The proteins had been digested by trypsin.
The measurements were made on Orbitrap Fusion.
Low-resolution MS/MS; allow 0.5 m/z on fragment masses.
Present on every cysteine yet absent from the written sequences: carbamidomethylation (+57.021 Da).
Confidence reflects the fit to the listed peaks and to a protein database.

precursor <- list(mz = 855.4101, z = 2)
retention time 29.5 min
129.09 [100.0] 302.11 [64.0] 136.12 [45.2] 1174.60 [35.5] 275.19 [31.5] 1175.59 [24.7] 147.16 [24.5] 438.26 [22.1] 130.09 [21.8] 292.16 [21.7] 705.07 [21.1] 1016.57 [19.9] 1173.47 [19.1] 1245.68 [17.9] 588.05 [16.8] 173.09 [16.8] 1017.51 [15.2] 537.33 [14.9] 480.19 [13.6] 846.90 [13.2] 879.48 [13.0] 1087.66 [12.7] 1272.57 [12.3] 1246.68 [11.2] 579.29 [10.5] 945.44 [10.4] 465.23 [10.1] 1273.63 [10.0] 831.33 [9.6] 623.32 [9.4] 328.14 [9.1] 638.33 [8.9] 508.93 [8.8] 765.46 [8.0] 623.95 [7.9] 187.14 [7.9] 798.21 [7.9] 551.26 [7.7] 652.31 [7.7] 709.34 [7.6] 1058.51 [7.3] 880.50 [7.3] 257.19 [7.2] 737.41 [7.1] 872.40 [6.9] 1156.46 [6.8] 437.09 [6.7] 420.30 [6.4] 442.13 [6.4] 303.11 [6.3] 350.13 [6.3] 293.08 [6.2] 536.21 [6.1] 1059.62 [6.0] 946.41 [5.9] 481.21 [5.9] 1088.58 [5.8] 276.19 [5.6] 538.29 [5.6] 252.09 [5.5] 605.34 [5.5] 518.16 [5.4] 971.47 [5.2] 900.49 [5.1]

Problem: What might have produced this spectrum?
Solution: DGEYASAHNLDVYKK (high)

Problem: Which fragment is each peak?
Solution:
mz,ion
147.16,y1
275.19,y2
438.26,y3
537.33,y4
652.31,y5
765.46,y6
879.48,y7
1016.57,y8
508.93,y8²⁺
1087.66,y9
1174.60,y10
588.05,y10²⁺
1245.68,y11
705.07,y12²⁺
173.09,b2
302.11,b3
465.23,b4
536.21,b5
831.33,b8
945.44,b9
1058.51,b10
1173.47,b11
1272.57,b12
129.09,y1-H2O
257.19,y2-H2O
420.30,y3-H2O
518.16,b5-H2O
605.34,b6-H2O
1156.46,b11-NH3
437.09,a4
623.32,b6 or y11²⁺
136.12,immonium Y
538.29,y4 M+1
880.50,y7 M+1
946.41,b9 M+1
1017.51,y8 M+1
1059.62,b10 M+1
1088.58,y9 M+1
1175.59,y10 M+1
1246.68,y11 M+1
1273.63,b12 M+1

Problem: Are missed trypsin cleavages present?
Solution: 1, C-terminal to K14.

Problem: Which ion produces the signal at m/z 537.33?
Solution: The signal at m/z 537.33 corresponds to y4, namely the last 4 residues (VYKK), charge 1+.

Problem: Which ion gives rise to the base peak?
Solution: m/z 129.09 is due to y1-H2O, that is, the last residue (K), charge 1+ after loss of water.

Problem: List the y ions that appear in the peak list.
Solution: y1, y2, y3, y4, y5, y6, y7, y8, y9, y10, y11 and y12.